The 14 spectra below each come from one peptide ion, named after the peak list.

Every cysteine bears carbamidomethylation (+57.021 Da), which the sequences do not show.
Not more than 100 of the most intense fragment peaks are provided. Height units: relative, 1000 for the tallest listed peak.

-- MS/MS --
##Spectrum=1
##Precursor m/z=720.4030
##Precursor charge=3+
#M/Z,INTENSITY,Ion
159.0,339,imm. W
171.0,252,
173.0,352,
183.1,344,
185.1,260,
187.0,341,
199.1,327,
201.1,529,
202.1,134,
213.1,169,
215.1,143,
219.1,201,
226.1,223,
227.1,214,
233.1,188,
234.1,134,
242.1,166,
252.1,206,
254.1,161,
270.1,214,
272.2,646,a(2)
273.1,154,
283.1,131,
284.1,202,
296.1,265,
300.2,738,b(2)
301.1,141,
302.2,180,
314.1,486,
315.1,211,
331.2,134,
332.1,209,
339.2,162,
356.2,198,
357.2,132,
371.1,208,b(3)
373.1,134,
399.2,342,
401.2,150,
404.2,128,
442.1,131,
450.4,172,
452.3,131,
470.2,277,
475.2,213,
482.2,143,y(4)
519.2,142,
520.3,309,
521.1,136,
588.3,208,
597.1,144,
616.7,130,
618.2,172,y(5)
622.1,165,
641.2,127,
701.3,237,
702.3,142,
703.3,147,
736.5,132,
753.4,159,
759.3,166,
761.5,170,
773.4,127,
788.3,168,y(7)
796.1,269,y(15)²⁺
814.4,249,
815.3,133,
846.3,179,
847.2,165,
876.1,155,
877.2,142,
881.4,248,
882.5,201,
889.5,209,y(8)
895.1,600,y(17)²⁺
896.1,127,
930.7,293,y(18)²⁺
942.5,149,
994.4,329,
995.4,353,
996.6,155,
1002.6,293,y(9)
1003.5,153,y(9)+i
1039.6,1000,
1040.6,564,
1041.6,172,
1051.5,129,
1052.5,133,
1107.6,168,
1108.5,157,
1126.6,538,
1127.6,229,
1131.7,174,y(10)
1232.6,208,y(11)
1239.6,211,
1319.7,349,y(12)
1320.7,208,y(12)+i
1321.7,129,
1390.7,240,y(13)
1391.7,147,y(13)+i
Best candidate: IWAPTAEASTELTGLK[Label:13C(6)15N(2)]DVIK[Label:13C(6)15N(2)]
Estimated confidence: 0.99
Other contenders: nothing close
Species: Homo sapiens

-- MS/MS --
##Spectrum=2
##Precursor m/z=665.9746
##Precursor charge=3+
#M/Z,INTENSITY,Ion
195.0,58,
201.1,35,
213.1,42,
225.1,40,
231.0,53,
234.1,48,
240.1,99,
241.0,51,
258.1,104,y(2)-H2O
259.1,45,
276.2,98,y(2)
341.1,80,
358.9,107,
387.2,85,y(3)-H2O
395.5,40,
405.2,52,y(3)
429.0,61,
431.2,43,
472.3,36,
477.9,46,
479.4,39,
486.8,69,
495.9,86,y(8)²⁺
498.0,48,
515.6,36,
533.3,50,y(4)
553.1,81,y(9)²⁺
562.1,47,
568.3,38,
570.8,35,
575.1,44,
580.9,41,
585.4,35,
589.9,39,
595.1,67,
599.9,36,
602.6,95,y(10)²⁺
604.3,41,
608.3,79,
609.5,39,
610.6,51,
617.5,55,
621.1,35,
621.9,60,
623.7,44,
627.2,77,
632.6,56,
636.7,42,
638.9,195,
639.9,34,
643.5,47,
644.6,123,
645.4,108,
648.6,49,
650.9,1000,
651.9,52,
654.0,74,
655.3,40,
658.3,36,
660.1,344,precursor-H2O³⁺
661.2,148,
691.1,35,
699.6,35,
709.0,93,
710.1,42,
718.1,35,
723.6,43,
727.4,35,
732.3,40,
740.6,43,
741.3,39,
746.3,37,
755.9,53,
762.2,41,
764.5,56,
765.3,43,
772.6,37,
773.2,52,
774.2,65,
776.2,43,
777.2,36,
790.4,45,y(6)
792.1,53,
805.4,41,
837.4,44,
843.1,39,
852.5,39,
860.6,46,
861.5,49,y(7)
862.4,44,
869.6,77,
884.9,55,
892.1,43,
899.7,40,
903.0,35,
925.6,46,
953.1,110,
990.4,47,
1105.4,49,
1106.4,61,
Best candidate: EEEKM[Oxidation]EVDEAEKKEEK
Estimated confidence: 0.99
Other contenders: nothing close
Species: Homo sapiens

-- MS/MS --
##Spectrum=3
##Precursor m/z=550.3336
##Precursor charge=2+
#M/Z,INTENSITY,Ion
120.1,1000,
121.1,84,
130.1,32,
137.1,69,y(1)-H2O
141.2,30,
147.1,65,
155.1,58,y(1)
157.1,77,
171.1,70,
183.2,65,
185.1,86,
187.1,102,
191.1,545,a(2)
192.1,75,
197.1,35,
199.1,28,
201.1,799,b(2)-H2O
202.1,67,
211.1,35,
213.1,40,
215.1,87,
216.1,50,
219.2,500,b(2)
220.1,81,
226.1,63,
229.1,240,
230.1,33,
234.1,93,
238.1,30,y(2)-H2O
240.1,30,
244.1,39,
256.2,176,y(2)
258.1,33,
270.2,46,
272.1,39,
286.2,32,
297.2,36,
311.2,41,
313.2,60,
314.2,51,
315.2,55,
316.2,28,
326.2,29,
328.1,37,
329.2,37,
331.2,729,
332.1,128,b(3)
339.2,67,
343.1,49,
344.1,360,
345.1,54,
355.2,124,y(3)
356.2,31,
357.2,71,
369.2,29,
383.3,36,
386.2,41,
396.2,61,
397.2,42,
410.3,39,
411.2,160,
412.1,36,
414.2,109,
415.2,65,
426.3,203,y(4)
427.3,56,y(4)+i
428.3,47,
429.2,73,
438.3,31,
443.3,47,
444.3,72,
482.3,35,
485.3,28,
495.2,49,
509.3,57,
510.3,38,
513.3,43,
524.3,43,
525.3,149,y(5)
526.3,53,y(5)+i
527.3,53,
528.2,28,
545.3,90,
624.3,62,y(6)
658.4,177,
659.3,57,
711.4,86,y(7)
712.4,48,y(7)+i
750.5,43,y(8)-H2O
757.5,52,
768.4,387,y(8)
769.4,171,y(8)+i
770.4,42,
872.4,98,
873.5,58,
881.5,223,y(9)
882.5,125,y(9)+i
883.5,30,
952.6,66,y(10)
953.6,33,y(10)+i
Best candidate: FALGSVVAVTK[Label:13C(6)15N(2)]
Estimated confidence: 0.99
Other contenders: nothing close
Species: Homo sapiens

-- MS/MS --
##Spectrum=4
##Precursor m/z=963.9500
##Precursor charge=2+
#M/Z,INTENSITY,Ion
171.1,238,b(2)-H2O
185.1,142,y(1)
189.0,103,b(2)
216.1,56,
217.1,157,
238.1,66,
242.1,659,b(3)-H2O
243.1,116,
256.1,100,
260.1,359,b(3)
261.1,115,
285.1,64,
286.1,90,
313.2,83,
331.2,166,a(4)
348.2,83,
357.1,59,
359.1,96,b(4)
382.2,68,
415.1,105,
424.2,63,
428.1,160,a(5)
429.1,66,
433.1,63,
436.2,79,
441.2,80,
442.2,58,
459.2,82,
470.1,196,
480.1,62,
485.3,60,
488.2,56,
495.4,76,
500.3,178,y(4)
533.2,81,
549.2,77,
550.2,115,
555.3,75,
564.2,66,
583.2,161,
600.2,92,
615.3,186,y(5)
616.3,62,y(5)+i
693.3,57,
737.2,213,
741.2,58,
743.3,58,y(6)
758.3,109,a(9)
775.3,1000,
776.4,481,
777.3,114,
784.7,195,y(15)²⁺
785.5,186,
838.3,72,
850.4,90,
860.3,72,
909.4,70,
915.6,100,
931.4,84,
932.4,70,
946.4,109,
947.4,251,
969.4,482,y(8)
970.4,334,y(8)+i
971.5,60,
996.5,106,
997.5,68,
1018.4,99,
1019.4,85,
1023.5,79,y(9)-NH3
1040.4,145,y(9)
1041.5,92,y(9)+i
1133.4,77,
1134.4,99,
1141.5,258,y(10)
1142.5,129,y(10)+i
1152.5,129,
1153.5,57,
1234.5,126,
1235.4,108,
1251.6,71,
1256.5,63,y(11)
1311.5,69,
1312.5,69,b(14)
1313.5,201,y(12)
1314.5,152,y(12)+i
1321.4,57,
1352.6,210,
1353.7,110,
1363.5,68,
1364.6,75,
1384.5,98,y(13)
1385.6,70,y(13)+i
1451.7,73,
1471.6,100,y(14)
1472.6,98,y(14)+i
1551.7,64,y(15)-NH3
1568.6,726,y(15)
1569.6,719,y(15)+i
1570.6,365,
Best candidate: STAVPSAGDTAPEQDSVER[Label:13C(6)15N(4)]
Estimated confidence: 0.99
Other contenders: nothing close
Species: Homo sapiens

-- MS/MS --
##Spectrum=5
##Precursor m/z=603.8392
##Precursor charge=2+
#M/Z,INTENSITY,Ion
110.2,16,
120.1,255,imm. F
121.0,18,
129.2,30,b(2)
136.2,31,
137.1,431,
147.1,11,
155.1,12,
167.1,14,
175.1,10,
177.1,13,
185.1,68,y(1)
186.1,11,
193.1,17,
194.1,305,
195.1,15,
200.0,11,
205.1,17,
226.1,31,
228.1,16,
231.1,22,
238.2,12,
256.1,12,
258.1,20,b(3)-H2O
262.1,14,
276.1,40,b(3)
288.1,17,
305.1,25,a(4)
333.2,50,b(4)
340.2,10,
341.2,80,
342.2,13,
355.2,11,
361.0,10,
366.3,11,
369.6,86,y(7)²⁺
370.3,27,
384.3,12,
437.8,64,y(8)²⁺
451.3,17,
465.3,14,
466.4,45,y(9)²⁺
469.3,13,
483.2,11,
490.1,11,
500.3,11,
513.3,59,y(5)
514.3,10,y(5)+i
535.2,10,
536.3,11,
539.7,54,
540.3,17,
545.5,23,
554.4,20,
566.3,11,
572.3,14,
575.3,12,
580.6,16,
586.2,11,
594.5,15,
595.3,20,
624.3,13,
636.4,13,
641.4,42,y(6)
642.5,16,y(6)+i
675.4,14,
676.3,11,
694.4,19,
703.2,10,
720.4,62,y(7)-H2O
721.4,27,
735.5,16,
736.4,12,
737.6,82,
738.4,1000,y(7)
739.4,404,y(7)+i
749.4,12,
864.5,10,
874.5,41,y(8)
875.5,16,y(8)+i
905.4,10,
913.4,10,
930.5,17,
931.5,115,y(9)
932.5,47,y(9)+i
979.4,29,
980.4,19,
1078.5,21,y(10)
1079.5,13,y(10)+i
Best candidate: GAFGK[Label:13C(6)15N(2)]PQGTVAR[Label:13C(6)15N(4)]
Estimated confidence: 0.99
Other contenders: nothing close

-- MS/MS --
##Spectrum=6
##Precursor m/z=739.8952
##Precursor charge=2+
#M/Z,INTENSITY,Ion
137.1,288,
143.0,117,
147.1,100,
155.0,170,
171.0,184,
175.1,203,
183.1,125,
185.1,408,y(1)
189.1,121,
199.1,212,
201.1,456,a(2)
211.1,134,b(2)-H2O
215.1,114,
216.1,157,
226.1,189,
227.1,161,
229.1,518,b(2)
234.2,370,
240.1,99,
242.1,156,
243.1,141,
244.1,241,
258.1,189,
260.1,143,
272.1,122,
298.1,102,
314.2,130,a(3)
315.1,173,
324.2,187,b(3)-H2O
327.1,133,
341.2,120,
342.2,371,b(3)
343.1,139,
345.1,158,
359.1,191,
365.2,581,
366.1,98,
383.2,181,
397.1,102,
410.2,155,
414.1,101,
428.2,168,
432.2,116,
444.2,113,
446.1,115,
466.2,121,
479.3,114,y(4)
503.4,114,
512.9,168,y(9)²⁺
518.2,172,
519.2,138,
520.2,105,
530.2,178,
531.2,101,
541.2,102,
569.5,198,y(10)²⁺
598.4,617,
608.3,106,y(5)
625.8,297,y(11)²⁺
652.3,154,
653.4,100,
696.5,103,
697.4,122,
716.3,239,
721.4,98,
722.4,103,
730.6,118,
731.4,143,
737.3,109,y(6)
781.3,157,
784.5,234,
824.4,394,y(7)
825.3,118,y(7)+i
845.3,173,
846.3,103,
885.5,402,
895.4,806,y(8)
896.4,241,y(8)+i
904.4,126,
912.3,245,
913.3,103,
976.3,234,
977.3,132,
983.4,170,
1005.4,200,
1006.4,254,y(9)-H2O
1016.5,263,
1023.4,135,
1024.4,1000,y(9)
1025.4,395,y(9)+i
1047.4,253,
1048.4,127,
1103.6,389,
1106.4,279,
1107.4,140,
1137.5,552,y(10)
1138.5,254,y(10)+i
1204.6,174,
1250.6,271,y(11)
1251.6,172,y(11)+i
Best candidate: EVLLEASEETGK[Label:13C(6)15N(2)]R[Label:13C(6)15N(4)]
Estimated confidence: 0.99
Other contenders: nothing close
Species: Homo sapiens

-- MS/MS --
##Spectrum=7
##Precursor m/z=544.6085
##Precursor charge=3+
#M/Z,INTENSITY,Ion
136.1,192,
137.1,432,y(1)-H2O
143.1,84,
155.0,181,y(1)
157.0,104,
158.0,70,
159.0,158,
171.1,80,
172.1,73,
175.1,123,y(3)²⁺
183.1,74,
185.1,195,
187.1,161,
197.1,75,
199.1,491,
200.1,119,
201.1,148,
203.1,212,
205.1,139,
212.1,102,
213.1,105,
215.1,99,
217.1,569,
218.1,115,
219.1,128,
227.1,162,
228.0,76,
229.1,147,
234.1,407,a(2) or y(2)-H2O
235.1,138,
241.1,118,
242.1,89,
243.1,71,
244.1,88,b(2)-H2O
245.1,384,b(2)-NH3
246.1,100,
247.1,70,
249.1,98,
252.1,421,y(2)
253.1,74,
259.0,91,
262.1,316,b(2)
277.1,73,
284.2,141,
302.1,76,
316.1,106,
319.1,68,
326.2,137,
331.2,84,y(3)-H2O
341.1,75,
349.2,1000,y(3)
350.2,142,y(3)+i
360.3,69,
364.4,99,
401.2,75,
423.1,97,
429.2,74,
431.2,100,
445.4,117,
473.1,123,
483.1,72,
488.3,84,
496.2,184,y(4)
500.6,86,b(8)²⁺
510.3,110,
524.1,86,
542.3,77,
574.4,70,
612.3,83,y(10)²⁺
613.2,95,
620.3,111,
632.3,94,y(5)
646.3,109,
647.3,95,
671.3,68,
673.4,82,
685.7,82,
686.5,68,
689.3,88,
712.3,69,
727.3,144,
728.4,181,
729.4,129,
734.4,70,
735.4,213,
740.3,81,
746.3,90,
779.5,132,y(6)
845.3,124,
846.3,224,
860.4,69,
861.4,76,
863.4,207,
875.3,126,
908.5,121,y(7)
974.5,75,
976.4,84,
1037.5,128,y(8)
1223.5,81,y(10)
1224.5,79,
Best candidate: FNFGEEEFK[Label:13C(6)15N(2)]FPPK[Label:13C(6)15N(2)]
Estimated confidence: 0.99
Other contenders: nothing close
Species: Homo sapiens

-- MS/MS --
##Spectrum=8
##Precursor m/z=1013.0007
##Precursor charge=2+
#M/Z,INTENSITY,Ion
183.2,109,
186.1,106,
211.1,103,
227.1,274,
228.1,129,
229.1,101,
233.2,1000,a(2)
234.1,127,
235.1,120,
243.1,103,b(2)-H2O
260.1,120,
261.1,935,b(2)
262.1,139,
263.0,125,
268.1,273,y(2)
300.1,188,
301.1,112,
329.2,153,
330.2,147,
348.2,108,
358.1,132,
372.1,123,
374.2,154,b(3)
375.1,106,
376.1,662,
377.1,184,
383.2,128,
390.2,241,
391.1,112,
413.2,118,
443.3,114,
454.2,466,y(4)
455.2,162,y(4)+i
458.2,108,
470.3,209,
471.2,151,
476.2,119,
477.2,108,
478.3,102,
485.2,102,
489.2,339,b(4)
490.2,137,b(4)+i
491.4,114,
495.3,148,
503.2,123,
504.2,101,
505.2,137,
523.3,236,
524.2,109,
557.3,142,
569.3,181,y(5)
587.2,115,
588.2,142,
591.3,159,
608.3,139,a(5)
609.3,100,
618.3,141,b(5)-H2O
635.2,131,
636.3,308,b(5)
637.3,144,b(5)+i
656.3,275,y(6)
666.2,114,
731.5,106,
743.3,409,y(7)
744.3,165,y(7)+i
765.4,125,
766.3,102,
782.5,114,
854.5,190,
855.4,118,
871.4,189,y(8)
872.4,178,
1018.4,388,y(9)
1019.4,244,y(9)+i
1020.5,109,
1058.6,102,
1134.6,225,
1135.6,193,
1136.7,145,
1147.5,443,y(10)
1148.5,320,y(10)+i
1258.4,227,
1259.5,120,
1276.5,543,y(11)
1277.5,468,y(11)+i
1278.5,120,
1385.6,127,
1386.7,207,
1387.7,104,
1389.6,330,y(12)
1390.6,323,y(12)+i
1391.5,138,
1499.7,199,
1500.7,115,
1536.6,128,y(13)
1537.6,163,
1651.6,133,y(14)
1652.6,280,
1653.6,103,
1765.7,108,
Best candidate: LFLDFLEEFQSSDGEIK[Label:13C(6)15N(2)]
Estimated confidence: 0.99
Other contenders: nothing close
Species: Homo sapiens

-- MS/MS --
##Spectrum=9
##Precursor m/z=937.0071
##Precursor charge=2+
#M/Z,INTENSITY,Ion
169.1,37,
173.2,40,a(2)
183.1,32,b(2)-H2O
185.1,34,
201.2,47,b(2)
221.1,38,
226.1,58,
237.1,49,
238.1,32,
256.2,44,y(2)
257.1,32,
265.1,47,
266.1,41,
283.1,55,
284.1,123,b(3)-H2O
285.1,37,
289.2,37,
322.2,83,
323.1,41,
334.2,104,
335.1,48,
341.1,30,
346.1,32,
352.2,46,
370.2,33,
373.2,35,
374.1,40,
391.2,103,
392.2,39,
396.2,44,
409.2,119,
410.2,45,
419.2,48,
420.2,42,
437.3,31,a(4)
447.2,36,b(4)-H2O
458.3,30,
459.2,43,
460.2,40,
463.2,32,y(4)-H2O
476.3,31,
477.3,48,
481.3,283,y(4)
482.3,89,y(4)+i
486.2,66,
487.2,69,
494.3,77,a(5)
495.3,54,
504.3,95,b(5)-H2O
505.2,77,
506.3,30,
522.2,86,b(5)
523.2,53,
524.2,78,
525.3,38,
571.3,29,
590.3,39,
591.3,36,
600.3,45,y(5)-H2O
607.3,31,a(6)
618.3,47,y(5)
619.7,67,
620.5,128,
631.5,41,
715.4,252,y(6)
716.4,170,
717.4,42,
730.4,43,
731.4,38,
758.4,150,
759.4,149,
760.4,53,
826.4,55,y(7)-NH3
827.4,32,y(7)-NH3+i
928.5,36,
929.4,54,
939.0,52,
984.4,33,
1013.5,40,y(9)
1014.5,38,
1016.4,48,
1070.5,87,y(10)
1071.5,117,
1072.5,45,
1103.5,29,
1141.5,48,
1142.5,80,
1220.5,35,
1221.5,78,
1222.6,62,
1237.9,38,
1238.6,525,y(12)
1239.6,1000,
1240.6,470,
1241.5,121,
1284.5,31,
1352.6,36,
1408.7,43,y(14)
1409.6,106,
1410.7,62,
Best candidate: ISTYGLPAGGIQPHPQTK[Label:13C(6)15N(2)]
Estimated confidence: 0.99
Other contenders: nothing close
Species: Homo sapiens

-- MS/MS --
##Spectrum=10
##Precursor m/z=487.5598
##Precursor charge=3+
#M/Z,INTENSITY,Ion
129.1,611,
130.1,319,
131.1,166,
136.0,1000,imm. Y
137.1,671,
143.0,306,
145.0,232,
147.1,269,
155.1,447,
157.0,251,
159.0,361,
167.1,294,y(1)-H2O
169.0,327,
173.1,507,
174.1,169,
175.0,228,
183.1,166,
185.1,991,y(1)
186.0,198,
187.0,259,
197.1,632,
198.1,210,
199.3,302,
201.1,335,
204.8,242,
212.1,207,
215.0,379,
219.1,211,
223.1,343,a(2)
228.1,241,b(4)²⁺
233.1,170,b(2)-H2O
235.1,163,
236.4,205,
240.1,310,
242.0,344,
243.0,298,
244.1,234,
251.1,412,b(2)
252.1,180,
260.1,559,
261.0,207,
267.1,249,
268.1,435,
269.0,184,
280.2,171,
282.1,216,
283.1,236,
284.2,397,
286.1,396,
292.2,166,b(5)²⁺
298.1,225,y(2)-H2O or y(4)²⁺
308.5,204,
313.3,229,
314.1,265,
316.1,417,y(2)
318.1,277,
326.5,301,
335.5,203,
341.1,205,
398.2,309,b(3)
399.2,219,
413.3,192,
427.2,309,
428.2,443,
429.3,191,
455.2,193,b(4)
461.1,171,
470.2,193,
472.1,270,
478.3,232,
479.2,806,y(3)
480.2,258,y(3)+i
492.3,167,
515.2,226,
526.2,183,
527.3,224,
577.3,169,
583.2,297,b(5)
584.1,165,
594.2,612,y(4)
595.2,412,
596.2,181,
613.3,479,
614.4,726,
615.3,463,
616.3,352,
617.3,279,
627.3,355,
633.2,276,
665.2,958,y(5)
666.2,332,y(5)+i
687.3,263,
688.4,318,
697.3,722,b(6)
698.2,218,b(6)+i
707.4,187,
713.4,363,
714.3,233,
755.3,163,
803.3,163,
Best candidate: HIM[Oxidation]GQNVADYMR[Label:13C(6)15N(4)]
Estimated confidence: 0.99
Other contenders: nothing close
Species: Homo sapiens

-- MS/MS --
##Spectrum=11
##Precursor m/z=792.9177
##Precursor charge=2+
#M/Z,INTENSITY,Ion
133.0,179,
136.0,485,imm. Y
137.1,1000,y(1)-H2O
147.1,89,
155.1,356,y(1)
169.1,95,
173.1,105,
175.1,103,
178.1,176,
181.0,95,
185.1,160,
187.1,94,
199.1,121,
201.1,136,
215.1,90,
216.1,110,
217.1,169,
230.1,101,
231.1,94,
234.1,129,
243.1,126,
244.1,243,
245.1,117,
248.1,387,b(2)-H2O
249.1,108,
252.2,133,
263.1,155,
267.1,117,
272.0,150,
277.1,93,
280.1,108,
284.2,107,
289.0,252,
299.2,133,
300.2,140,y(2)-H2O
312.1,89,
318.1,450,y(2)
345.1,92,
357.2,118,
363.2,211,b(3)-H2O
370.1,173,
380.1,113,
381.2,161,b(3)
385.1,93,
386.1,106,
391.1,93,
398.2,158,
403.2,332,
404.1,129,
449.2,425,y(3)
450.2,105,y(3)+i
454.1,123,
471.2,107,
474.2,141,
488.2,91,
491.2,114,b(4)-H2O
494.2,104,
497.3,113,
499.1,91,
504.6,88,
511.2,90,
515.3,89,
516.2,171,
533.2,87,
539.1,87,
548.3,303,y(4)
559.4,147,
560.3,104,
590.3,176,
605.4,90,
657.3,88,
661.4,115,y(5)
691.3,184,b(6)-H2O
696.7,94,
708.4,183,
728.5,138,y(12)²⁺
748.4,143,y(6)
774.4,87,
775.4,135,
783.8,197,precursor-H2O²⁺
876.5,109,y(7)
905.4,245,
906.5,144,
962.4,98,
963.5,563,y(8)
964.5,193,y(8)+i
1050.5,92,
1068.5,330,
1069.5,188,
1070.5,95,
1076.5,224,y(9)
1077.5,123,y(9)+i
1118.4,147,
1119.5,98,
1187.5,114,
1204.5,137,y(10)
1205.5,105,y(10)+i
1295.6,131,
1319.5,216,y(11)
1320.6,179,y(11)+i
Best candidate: EK[Label:13C(6)15N(2)]DQLSQSIVMYK[Label:13C(6)15N(2)]
Estimated confidence: 0.99
Other contenders: nothing close
Species: Homo sapiens

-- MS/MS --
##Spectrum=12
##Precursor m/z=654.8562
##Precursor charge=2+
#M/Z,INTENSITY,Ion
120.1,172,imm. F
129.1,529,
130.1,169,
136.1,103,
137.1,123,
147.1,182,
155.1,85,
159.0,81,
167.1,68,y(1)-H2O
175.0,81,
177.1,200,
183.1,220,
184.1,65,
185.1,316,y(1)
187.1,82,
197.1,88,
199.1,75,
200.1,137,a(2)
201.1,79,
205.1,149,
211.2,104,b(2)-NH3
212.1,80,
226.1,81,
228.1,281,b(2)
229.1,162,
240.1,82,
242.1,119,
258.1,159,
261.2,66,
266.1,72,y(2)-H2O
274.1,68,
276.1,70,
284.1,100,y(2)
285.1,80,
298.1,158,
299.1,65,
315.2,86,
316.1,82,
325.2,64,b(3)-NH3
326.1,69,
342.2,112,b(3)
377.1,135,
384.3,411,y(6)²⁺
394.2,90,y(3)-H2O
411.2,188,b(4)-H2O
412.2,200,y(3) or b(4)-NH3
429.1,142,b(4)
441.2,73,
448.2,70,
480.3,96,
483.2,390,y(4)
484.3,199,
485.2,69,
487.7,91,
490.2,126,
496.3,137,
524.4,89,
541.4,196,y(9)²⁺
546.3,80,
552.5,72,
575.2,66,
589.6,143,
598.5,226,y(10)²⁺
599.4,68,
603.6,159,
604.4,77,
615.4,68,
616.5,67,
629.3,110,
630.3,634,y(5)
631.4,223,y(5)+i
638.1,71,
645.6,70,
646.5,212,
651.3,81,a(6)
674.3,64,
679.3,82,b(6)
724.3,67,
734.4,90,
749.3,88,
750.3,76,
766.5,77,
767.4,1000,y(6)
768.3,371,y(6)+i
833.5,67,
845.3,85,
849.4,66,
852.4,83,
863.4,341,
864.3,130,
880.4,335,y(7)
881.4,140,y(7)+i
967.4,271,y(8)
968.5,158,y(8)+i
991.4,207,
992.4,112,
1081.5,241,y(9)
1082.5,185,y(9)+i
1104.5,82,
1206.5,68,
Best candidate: LNNSLHFAQVR[Label:13C(6)15N(4)]
Estimated confidence: 0.99
Other contenders: nothing close
Species: Homo sapiens

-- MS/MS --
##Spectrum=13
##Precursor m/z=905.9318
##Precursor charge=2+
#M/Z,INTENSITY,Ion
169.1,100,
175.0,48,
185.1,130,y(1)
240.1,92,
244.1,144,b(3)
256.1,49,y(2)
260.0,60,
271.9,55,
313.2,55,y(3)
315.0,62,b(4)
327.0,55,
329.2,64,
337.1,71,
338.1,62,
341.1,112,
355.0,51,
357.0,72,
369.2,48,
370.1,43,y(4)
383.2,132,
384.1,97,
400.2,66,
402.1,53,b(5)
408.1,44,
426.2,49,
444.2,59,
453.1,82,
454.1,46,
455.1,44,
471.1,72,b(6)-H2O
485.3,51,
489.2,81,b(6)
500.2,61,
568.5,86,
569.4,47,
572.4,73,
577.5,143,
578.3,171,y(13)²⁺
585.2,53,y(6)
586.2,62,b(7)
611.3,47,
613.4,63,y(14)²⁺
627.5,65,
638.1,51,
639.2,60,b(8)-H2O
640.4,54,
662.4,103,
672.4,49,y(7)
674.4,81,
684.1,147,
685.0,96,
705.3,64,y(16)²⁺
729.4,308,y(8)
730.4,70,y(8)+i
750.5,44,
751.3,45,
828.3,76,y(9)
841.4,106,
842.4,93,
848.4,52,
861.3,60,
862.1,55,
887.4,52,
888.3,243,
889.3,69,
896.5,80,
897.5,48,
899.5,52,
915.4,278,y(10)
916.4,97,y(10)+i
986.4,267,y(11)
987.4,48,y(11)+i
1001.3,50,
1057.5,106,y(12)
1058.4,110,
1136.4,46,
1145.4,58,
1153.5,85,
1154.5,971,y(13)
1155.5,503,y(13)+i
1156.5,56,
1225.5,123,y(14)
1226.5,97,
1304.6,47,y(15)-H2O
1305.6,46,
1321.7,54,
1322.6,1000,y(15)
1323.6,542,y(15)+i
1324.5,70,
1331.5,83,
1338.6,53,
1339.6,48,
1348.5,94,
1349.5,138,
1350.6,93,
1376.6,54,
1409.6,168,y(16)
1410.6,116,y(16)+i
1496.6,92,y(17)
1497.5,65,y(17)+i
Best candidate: GDAASSPAPAASVGSSQGGAR[Label:13C(6)15N(4)]
Estimated confidence: 0.99
Other contenders: nothing close
Species: Homo sapiens

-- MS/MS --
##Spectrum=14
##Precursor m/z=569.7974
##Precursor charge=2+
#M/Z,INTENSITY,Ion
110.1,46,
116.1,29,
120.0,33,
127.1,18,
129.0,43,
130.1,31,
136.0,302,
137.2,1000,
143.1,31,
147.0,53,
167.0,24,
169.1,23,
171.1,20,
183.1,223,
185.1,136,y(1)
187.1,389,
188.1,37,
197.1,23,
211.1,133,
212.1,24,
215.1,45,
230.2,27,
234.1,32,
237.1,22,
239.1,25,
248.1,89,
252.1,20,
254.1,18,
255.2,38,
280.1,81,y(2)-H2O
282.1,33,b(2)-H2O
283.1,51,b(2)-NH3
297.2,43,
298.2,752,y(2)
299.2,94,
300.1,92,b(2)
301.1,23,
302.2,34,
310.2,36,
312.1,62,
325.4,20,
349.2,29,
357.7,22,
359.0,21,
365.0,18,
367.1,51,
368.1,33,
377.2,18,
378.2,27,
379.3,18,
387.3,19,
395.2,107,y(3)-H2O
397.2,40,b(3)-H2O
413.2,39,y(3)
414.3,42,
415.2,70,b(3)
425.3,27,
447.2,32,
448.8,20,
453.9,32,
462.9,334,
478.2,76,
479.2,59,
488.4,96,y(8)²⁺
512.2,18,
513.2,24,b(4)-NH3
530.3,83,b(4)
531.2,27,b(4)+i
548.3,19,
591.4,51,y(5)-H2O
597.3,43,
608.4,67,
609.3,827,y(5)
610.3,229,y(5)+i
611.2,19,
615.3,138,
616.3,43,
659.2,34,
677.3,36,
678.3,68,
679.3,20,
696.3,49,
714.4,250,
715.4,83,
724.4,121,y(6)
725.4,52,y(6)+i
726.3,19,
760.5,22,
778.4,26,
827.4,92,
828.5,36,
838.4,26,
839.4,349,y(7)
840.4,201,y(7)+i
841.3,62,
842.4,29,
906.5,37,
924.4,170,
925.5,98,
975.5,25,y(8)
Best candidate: YK[Label:13C(6)15N(2)]DDPVDLR[Label:13C(6)15N(4)]
Estimated confidence: 0.99
Other contenders: nothing close
Species: Homo sapiens

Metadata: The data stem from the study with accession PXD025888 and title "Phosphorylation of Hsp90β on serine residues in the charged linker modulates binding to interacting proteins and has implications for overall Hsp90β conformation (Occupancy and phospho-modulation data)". Taxon: Homo sapiens. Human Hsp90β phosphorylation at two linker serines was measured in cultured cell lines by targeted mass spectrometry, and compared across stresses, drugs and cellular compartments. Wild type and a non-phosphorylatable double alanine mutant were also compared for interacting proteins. For these measurements the instrument was Orbitrap Fusion. Fragment m/z values are accurate only to about 0.5.